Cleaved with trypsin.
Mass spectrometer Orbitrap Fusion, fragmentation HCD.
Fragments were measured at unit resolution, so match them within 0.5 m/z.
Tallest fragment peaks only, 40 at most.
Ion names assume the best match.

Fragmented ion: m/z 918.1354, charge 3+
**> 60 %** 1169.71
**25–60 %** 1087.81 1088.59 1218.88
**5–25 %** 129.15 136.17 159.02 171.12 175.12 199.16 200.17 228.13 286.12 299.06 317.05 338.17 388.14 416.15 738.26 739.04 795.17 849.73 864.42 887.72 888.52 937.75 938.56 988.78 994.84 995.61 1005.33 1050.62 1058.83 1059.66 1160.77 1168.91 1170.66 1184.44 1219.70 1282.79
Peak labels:
| m/z | ion |
|---|---|
| 1087.81 | y18²⁺ |
| 1218.88 | y20²⁺ |
| 937.75 | y15²⁺ |
| 317.05 | b3 |
| 416.15 | b4 |
| 299.06 | b3-H2O |
| 1168.91 | y19²⁺ |
| 795.17 | y13²⁺ |
| 171.12 | b2-H2O |
| 887.72 | y14²⁺ |
| 136.17 | imm. Y |
| 994.84 | y16²⁺ |
| 159.02 | imm. W |
| 738.26 | y12²⁺ |
| 388.14 | a4 |
| 1282.79 | y21²⁺ |
| 1058.83 | y17²⁺ |
| 338.17 | y2 |
| 175.12 | y1 |
Potential peptides:
1) STQVYGQDVWLPAETLDLIREYR [high, 99%]
Calculated monoisotopic mass: 2751.3868 Da
Error: -0.9 ppm
Matched intensity: 44%
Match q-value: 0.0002
Precursor neutral mass: 2751.384 Da
Order not shown by the fragments: S1-T2, P12-E21